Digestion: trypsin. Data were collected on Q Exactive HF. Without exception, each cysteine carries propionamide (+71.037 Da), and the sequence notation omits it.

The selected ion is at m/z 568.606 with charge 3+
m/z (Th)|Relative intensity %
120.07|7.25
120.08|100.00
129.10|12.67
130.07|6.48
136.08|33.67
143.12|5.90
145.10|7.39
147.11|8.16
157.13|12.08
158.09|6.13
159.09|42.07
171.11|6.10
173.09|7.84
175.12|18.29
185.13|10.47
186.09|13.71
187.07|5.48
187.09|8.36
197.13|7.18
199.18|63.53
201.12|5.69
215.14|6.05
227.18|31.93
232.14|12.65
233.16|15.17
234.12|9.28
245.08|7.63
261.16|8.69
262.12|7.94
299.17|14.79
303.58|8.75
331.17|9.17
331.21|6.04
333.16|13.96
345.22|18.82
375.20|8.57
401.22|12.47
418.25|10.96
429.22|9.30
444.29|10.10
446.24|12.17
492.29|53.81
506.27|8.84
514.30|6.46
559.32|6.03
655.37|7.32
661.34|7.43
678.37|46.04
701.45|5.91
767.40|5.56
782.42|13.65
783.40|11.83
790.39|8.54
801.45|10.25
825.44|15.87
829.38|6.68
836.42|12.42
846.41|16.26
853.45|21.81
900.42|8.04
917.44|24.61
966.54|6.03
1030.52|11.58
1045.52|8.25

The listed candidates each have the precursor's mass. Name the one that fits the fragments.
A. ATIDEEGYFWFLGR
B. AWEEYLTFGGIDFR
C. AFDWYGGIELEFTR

Answer A: ATIDEEGYFWFLGR.

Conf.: 99%
Peak assignments: {"imm(F)": 120.08, "y(4)": 492.29, "y(5)": 678.37, "imm(W)": 159.09, "imm(Y)": 136.08, "y(3)": 345.22, "y(1)": 175.12, "y(6)": 825.44, "int FL-CO": 233.16, "y(2)": 232.14, "y(5)-NH3++": 331.17, "int FL": 261.16, "y(8)": 1045.52, "b(2)": 173.09, "int DE": 245.08, "y(5)-NH3": 661.34, "a(2)": 145.10, "int TI-H2O": 197.13, "y(1)-NH3": 158.09, "int LG": 171.11, "int TI": 215.14, "int LG-CO": 143.12, "int EG": 187.07}